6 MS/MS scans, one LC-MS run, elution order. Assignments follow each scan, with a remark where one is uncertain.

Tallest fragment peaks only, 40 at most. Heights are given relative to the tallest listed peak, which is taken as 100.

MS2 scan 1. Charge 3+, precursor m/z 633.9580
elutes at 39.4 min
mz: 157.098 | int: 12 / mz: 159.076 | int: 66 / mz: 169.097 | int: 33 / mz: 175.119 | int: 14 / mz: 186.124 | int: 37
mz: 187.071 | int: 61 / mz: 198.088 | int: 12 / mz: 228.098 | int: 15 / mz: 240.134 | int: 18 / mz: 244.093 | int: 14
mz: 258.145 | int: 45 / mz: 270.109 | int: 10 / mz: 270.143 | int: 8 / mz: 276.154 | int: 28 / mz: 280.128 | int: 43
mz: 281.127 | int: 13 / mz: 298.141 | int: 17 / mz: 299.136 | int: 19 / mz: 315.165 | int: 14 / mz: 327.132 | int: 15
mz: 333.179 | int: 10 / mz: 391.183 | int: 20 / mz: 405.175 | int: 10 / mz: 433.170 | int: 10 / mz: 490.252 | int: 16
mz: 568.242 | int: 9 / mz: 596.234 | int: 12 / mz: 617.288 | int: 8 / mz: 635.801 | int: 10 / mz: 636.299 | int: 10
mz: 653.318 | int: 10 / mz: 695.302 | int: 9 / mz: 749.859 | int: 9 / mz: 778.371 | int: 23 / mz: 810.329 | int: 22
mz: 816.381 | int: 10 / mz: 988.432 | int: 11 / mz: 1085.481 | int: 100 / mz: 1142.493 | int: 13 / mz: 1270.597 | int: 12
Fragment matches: 157.098: internal GV, 159.076: a2+, 187.071: b2+, 244.093: b3+, 258.145: y2-H2O+, 270.109: internal PGD, 276.154: y2+, 315.165: internal EK[Carbamidomethyl], 327.132: b4-H2O+, 391.183: y3+, 433.170: internal PGDY, 490.252: y4+, 596.234: internal PGDYY, 635.801: y10++, 636.299: y10++ isotope, 653.318: y5+, 695.302: internal PGDYYV, 749.859: y12++, 778.371: y13++, 816.381: y6+, 988.432: y8+, 1085.481: y9+, 1270.597: y10+
Assignment: ADGTGVEK[Carbamidomethyl]PGDYYVDEK
Confidence in the match: 0.75

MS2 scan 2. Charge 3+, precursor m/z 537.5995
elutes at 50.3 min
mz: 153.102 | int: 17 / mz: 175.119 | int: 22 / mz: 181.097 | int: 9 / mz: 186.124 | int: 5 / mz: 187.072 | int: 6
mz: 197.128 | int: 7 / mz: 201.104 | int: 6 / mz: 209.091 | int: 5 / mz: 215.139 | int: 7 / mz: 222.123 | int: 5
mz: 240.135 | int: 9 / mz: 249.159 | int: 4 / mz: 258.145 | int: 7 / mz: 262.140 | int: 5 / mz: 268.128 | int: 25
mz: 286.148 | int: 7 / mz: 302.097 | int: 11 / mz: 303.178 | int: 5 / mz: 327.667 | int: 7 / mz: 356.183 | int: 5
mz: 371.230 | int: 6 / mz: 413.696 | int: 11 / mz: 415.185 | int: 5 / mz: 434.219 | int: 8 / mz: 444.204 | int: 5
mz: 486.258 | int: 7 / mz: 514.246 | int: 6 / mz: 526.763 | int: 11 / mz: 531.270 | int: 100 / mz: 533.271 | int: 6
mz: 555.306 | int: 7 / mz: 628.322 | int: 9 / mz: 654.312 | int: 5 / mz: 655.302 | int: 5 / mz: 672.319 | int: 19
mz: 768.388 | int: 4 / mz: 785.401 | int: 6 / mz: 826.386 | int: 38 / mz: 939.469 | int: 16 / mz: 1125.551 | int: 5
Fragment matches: 153.102: internal T[Dehydrated]P-CO, 175.119: y1+, 181.097: internal T[Dehydrated]P, 187.072: internal GE, 240.135: b2-H2O+, 258.145: b2+, 286.148: y2-NH3+, 302.097: internal DGE, 303.178: y2+, 356.183: y6++, 371.230: b3+, 413.696: y7++, 415.185: internal ELDG, 434.219: y3+, 486.258: b4+, 514.246: y4-NH3+, 531.270: y4+, 628.322: y5+, 654.312: b6-H2O+, 672.319: b6+, 785.401: b7+, 826.386: y7+, 939.469: y8+
Assignment: KELDGELDT[Dehydrated]PPMQR
Confidence in the match: 0.80
Not ruled out: KELDGELD[Dehydrated]TPPMQR [0.10]
Same sequence; the site is what is uncertain.

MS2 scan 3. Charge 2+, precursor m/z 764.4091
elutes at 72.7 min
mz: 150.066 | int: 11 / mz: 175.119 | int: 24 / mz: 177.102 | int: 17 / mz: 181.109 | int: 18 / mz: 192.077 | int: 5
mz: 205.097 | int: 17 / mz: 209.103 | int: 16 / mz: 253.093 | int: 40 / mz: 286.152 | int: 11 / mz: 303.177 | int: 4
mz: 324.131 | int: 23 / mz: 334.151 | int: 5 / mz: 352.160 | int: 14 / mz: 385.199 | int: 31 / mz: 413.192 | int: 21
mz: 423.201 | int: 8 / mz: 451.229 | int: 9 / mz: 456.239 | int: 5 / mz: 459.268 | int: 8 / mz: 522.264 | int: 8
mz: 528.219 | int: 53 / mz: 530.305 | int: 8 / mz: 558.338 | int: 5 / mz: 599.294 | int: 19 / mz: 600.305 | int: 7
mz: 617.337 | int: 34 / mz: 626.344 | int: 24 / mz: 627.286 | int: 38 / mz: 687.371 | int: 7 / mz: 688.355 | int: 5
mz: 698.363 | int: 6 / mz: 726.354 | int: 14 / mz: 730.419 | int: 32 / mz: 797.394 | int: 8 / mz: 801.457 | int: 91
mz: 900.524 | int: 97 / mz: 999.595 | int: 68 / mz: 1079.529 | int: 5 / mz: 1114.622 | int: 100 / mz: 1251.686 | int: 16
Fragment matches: 175.119: y1+, 177.102: a2+, 181.109: internal AH-CO, 205.097: b2+, 209.103: internal AH, 253.093: internal HD, 286.152: y2-NH3+, 303.177: y2+, 324.131: internal AHD, 352.160: internal HDV, 385.199: a4+, 413.192: b4+, 423.201: internal AHDV, 451.229: internal HDVV, 459.268: y4+, 528.219: b5+, 530.305: y5+, 599.294: a6+, 600.305: y6-NH3+, 617.337: y6+, 626.344: y12++, 627.286: b6+, 698.363: a7+, 726.354: b7+, 730.419: y7+, 797.394: b8+, 801.457: y8+, 900.524: y9+, 999.595: y10+, 1114.622: y11+, 1251.686: y12+
Assignment: GFAHDVVALSAGVQR picked at isotope +1
Confidence in the match: 0.99

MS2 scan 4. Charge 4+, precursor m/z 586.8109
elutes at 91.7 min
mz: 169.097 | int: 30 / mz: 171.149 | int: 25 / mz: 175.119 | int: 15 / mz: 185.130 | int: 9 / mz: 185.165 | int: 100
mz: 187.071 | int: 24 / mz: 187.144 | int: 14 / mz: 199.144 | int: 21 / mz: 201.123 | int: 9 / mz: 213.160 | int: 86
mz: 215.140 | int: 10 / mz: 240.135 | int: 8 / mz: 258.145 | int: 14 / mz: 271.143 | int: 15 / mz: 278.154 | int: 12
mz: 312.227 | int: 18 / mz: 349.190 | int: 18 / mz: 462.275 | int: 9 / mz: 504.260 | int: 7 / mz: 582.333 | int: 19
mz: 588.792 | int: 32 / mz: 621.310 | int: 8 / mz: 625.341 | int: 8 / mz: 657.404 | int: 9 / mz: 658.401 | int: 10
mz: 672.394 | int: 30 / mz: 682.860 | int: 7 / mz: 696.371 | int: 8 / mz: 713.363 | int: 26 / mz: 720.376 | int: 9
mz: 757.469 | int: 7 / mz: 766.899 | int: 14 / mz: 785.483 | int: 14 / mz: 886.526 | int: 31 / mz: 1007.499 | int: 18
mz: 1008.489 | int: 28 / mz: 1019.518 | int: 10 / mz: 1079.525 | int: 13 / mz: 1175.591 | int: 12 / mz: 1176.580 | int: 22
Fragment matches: 240.135: b3-NH3+, 582.333: b6+, 621.310: y6+, 682.860: y12++, 713.363: b7+, 720.376: y7+, 766.899: y14++, 1019.518: y9+
Assignment: KAGLPDMVPAMTINK[Carbamidomethyl]VC[Carbamidomethyl]GSGLK
Confidence in the match: 0.35

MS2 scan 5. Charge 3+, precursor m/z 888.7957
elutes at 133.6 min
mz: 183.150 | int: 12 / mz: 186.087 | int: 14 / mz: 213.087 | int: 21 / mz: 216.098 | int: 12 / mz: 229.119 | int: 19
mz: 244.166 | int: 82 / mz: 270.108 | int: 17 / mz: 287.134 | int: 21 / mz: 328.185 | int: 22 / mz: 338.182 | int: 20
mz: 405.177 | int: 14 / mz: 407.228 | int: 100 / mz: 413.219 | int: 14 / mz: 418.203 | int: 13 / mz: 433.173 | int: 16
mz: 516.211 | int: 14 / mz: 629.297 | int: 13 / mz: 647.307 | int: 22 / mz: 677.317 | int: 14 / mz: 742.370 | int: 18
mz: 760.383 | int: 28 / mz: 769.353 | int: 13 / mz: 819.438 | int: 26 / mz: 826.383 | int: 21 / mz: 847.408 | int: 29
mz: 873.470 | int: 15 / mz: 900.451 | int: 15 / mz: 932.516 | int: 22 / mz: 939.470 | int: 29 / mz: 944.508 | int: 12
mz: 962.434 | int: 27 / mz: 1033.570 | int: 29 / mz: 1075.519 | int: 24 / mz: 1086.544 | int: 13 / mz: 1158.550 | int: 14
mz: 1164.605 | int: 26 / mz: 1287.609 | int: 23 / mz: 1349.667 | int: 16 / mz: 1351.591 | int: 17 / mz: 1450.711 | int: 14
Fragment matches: 287.134: internal QSA, 338.182: internal SHL, 407.228: y3+, 826.383: b8+, 932.516: y8-H2O+, 939.470: b9+, 1033.570: y9-H2O+, 1086.544: b10+
Assignment: SASHLC[Carbamidomethyl]GLLFQSAIQTELTTVPYK
Confidence in the match: 0.60

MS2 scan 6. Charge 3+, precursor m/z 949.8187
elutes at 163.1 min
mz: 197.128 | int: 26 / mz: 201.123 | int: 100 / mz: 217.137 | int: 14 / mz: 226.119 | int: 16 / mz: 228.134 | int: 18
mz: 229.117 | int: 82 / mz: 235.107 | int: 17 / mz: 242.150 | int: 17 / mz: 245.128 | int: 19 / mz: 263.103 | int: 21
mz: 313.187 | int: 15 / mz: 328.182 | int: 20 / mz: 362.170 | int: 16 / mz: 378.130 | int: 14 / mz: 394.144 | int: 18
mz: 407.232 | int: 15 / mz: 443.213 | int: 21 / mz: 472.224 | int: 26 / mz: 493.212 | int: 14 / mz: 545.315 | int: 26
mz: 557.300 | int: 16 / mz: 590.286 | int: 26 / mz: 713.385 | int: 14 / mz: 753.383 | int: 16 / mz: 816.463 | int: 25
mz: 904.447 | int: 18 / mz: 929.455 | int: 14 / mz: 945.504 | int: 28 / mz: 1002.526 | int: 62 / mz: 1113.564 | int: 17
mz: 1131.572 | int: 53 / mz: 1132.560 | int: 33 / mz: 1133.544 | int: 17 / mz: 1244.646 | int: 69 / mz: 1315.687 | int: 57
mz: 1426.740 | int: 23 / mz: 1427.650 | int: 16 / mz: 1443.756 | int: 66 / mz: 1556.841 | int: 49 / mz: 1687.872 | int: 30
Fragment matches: 197.128: internal PV, 201.123: a2+, 229.117: b2+, 235.107: internal DF-CO, 242.150: internal IQ, 263.103: internal DF, 313.187: internal IQA, 328.182: b3+, 362.170: internal VDF, 394.144: internal DFM, 443.213: b4+, 493.212: internal VDFM, 545.315: y4+, 590.286: b5+, 713.385: y13-H2O++, 816.463: y7+, 945.504: y8+, 1002.526: y9+, 1113.564: y10-H2O+, 1131.572: y10+, 1244.646: y11+, 1315.687: y12+, 1426.740: y13-NH3+, 1443.756: y13+, 1556.841: y14+, 1687.872: y15+
Assignment: DLVDFMVSGPVMIQALEGESAIAK[Carbamidomethyl]NR
Confidence in the match: 0.70

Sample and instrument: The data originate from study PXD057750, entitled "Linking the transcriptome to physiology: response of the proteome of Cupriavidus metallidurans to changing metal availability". Species of origin: Cupriavidus metallidurans CH34. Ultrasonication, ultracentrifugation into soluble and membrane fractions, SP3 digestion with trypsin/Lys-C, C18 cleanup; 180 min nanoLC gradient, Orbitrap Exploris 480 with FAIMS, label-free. Conditions of this sample: medium: Tris-buffered mineral salt medium with sodium gluconate. The proteins had been digested by trypsin. Acquired on Orbitrap Exploris 480 with HCD.